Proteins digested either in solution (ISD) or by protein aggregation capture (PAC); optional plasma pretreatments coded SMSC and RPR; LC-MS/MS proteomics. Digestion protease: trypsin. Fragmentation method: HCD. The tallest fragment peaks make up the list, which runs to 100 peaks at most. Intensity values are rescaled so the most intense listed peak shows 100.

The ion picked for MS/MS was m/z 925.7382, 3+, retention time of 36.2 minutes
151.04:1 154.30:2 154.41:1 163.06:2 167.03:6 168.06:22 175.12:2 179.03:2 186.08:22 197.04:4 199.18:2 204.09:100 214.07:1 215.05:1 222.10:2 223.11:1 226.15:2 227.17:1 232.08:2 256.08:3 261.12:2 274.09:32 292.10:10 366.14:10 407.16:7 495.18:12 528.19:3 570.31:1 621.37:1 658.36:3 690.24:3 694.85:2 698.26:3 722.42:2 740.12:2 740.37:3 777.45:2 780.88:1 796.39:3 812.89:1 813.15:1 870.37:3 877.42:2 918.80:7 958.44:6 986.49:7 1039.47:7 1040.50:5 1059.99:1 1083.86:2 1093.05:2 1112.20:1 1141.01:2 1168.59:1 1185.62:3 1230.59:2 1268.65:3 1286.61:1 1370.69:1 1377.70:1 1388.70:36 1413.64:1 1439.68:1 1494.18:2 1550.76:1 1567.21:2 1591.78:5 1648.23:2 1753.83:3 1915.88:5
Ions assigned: 175.12 [y1]; 621.37 [y5]; 722.42 [y6]; 223.11 [a2]; 168.06 [oxonium HexNAc-2H2O]; 186.08 [oxonium HexNAc-H2O]; 204.09 [oxonium HexNAc]; 274.09 [oxonium NeuAc-H2O]; 292.10 [oxonium NeuAc]; 366.14 [oxonium HexHexNAc]; 528.19 [oxonium Hex2HexNAc]; 694.85 [Y1 2+]; 796.39 [Y2 2+]; 877.42 [Y3 2+]; 958.44 [Y4 2+]; 1039.47 [Y5 2+]; 1185.62 [Y0]; 1388.70 [Y1]; 1591.78 [Y2]; 1753.83 [Y3]; 1915.88 [Y4]
Candidate: SYN[Glycan:HexNAc4Hex3NeuAc1]VTSVLFR (fairly confident)
Mods: an N-glycan of composition HexNAc4Hex3NeuAc1 on N3
Elemental formula: C115H183N19O59
Mass error: +0.9 ppm
Share of listed intensity explained: 69%
Cleavages seen: 3 of 9
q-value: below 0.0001
Precursor neutral mass: 2774.193 Da
Residues whose order the peaks leave open: S1-V4, S6-F9